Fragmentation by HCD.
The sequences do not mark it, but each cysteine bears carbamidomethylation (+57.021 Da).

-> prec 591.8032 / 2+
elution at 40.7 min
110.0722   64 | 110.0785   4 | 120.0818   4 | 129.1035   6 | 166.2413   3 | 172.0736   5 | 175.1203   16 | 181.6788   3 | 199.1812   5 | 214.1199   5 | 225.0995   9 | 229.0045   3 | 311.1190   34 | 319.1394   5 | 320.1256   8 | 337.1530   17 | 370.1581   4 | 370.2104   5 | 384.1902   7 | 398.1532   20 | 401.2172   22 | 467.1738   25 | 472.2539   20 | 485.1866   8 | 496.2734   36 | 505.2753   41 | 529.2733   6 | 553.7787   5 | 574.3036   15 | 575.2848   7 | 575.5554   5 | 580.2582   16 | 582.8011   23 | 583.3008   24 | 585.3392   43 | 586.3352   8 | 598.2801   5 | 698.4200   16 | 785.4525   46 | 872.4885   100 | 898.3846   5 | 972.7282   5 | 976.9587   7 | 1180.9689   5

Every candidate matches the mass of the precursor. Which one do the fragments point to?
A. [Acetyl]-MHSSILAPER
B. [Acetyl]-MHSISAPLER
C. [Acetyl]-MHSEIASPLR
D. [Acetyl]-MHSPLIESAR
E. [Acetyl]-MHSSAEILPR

Candidate A, [Acetyl]-MHSSILAPER.

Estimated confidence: secure
Fragment assignments:
* 175.1203 = y1
* 401.2172 = y3
* 472.2539 = y4
* 585.3392 = y5
* 698.4200 = y6
* 785.4525 = y7
* 872.4885 = y8
* 505.2753 = y9++
* 311.1190 = b2
* 398.1532 = b3
* 485.1866 = b4
* 384.1902 = y3-NH3
* 496.2734 = y9-H2O++
* 467.1738 = b4-H2O
* 580.2582 = b5-H2O
* 370.1581 = a3
* 582.8011 = precursor-H2O++
* 225.0995 = internal-HS
* 110.0722 = imm(H)
* 583.3008 = precursor-H2O++ iso1